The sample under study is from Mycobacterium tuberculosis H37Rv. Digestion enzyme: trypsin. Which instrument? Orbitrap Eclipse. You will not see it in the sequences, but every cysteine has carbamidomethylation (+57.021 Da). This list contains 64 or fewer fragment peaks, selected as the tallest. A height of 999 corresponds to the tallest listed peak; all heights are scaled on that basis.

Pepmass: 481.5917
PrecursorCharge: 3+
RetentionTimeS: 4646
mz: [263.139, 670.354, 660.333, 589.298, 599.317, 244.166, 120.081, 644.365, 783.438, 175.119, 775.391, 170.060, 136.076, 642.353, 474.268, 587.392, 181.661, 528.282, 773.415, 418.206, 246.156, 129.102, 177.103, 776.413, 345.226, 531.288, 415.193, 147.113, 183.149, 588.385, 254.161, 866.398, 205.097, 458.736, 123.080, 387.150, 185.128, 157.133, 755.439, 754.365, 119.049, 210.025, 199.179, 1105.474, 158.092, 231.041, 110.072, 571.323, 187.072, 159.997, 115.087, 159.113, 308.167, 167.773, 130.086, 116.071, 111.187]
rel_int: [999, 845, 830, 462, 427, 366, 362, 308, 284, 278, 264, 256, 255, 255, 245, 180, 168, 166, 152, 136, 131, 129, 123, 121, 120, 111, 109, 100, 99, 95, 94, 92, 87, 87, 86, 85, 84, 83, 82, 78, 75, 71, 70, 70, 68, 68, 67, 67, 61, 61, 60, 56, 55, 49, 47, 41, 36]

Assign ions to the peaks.
175.119 y1; 246.156 y2; 345.226 y3; 474.268 y4; 589.298 y5; 660.333 y6; 773.415 y7; 415.193 b3; 528.282 b4; 599.317 b5; 670.354 b6; 783.438 b7; 158.092 y1-NH3; 571.323 a5; 755.439 a7; 157.133 int. LA-CO; 185.128 int. LA; 187.072 int. AD

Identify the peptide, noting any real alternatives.
REELAALADEVAR, 99%

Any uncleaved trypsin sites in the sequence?
It contains 1, located after R1.

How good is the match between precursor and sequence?
Against the calculated m/z of 481.5914, the error is +0.5 ppm.

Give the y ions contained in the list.
y1, y2, y3, y4, y5, y6 and y7.